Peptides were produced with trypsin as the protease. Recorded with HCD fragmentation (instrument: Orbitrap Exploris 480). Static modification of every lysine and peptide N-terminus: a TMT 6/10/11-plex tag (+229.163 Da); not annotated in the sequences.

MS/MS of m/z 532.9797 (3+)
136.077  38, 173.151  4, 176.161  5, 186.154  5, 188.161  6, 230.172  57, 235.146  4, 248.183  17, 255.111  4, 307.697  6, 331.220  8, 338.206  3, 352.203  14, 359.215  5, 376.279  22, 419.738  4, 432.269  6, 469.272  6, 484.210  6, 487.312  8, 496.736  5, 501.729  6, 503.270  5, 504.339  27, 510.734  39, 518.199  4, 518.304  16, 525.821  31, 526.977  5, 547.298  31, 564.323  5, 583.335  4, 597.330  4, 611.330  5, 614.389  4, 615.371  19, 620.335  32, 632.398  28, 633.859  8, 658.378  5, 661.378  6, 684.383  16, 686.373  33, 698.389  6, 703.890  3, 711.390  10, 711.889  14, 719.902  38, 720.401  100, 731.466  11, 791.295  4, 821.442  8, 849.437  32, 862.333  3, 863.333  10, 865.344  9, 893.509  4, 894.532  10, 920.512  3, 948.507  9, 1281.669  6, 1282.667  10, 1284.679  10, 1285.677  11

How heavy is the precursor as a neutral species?
In daltons, 1595.917, from (m/z − 1.00728) × 3.

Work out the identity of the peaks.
{"376.279": "y1", "504.339": "y2", "632.398": "y3", "731.466": "y4", "894.532": "y5", "525.821": "y6++", "583.335": "y7++", "633.859": "y8++", "331.220": "b1", "432.269": "b2", "547.298": "b3", "352.203": "b4++", "611.330": "b8++", "487.312": "y2-NH3", "614.389": "y3-H2O", "615.371": "y3-NH3", "686.373": "b4-NH3", "849.437": "b5-NH3", "948.507": "b6-NH3", "526.977": "p-H2O+++", "136.077": "immonium Y", "230.172": "tag ion"}

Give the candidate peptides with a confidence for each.
TTDRYVQQK
Certainty: very high, 99%
Not ruled out: n/a

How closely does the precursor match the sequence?
Using the theoretical m/z of 532.9752, one obtains an error of +8.5 ppm.

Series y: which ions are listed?
y1, y2, y3, y4, y5, y6, y7 and y8.

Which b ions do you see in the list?
b1, b2, b3, b4 and b8.

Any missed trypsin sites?
Missed sites: 1, after R4.